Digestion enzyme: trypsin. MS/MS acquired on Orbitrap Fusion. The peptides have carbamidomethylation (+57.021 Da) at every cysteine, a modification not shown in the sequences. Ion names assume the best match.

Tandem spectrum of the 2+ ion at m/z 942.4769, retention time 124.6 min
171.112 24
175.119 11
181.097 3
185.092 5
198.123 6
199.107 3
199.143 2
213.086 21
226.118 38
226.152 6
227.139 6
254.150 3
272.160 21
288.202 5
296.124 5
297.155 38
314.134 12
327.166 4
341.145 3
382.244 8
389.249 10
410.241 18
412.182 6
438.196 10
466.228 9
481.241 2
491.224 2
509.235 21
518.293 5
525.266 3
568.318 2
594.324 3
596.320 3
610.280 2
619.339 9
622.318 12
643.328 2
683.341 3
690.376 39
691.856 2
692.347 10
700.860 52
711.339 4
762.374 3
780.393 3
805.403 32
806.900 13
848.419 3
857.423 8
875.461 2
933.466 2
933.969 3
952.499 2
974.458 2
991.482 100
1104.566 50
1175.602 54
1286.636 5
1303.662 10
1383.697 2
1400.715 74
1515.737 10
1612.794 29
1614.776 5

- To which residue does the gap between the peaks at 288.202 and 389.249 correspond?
  A difference of 101.047 is observed; it matches threonine (T), residue mass 101.048.

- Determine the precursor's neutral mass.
  Using (m/z − 1.00728) × 2, the mass is 1882.939 Da.

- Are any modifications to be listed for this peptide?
  Nope.

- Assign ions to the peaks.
  175.119 y1 +R | 288.202 y2 +L | 389.249 y3 +T | 518.293 y4 +E | 619.339 y5 +T | 690.376 y6 +A | 805.403 y7 +D | 991.482 y8 +W | 1104.566 y9 +I | 1175.602 y10 +A | 1303.662 y11 +Q | 1400.715 y12 +P | 700.860 y12(2+) | 1515.737 y13 +D | 1612.794 y14 +P | 806.900 y14(2+) | 857.423 y15(2+) +T | 171.112 b2 +GL | 272.160 b3 +T | 780.393 b8 | 974.458 y8-17 | 1286.636 y11-17 | 643.328 y11-18(2+) | 1383.697 y12-17 | 691.856 y12-18(2+) | 692.347 y12-17(2+) | 848.419 y15-18(2+) | 254.150 b3-18 | 466.228 b5-18 | 762.374 b8-18 | 875.461 b9-18 | 933.466 parent-18(2+) | 933.969 parent-17(2+) | 181.097 internal TP-18 | 185.092 internal PD-28 | 198.123 internal PQ-28 | 199.107 internal TP | 213.086 internal PD | 226.118 internal PQ | 296.124 internal TPD-18 | 297.155 internal PQA | 314.134 internal TPD | 341.145 internal DPQ | 410.241 internal PQAI | 412.182 internal DPQA | 438.196 internal PDPQ | 509.235 internal PDPQA | 596.320 internal PQAIW | 622.318 internal PDPQAI | 711.339 internal PQAIWD

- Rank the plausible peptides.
  1. GLTPDPQAIWDATETLR (99%)

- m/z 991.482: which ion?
  m/z 991.482 is y8: the last 8 residues (WDATETLR), charge 1+.

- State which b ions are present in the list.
  b2, b3 and b8.